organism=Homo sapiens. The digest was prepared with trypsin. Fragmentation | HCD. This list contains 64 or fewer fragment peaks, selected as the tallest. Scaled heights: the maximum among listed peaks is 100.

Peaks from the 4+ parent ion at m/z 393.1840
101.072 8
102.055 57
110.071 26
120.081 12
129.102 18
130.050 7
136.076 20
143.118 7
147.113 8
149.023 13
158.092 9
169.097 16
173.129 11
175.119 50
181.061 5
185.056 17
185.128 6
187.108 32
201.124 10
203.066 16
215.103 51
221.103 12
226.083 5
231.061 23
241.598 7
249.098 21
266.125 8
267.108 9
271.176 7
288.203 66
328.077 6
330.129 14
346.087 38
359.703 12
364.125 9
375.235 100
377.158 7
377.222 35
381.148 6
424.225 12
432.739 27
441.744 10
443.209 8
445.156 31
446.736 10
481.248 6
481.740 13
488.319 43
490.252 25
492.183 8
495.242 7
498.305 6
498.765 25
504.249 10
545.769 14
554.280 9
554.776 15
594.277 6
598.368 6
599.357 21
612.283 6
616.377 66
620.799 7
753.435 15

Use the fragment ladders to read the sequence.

Since the precursor at m/z 393.1840 has charge 4+, its neutral mass is 1568.707 Da.

y-ion series, C-terminus onward, starting at 19.018 (water plus a proton):
y1 175.119: +156.101 = R
y2 288.203: +113.084 = L/I
y3 375.235: +87.032 = S
y4 488.319: +113.084 = L/I
y5 616.377: +128.058 = Q
y6 753.435: +137.058 = H
Taking the last y ion from MH+ leaves 816.28 = a gap of unknown composition

The b series goes from the N-terminus, and its starting value is a proton (1.007):
b2 215.103: +214.096 = a gap consistent with D + V
b3 330.129: +115.026 = possibly D
b4 445.156: +115.027 = D

Joining the ladders at b 445.156 and y 753.435: 372.13 = a gap of unknown composition

Together the steps give {214.096}{115.026}D{372.13}HQLSLR, with each open stretch written as its mass. Any L could be I.

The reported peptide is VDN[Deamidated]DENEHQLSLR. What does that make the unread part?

VD weighs 214.095, for the gap of 214.096.
N[Deamidated] weighs 115.027, for the gap of 115.026.
ENE weighs 372.128, for the gap of 372.13.
Peptide mass: 1568.707 Da (calculated).

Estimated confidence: 99%
Identified fragments:
ion	m/z
imm Q	101.072
imm E	102.055
imm H	110.071
y1-NH3	158.092
int LS-CO	173.129
y1	175.119
a2	187.108
int LS	201.124
int DN[Deamidated]-CO	203.066
b2	215.103
int DN[Deamidated]	231.061
int EH-H2O	249.098
int HQ	266.125
int EH	267.108
y2-NH3	271.176
y2	288.203
b3	330.129
int DN[Deamidated]D	346.087
y3	375.235
y6^2	377.222
y7-H2O^2	432.739
y7^2	441.744
b4	445.156
y4	488.319
y8-NH3^2	490.252
y8^2	498.765
y9-H2O^2	554.280
y9-NH3^2	554.776
y5-H2O	598.368
y5-NH3	599.357
y10-NH3^2	612.283
y5	616.377
y10^2	620.799
y6	753.435